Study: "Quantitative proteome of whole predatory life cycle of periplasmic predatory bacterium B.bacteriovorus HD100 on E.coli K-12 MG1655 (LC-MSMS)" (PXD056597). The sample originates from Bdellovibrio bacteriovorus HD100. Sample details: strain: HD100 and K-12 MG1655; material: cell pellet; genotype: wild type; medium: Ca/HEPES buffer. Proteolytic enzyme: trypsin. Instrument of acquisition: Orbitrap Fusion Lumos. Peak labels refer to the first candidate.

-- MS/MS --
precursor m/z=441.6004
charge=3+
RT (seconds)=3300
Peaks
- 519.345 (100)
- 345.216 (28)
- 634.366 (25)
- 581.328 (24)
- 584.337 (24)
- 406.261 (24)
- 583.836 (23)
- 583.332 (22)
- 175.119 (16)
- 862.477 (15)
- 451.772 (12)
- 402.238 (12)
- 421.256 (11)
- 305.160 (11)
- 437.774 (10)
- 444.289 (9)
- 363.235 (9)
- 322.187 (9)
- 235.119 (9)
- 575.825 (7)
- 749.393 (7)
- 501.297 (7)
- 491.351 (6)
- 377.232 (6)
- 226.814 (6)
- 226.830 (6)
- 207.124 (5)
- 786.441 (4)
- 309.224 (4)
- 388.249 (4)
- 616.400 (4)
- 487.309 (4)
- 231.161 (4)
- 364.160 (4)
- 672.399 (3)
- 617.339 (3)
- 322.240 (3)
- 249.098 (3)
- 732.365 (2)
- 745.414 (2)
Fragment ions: y1 (175.119), b1(2+) (231.161), y2-17 (305.160), y2 (322.187), b3(2+) (345.216), b4(2+) (402.238), y3 (421.256), b5(2+) (451.772), y5-17 (617.339), y5 (634.366), b3-17 (672.399), y6-17 (732.365), y6 (749.393), b4-17 (786.441), y7 (862.477)
Matches: {"[TMTpro]-RLDNVVFR": 0.99}
Modified residues: a TMTpro tag on the N-terminus
Chemical formula: C53[13C]7H100N16[15N]2O15
Calculated mass: 1321.7791 Da
Mass error: +0.2 ppm
Share of listed intensity explained: 33%
Backbone bonds with an ion: 7 of 7
Species: Bdellovibrio bacteriovorus
Neutral mass: 1321.779 Da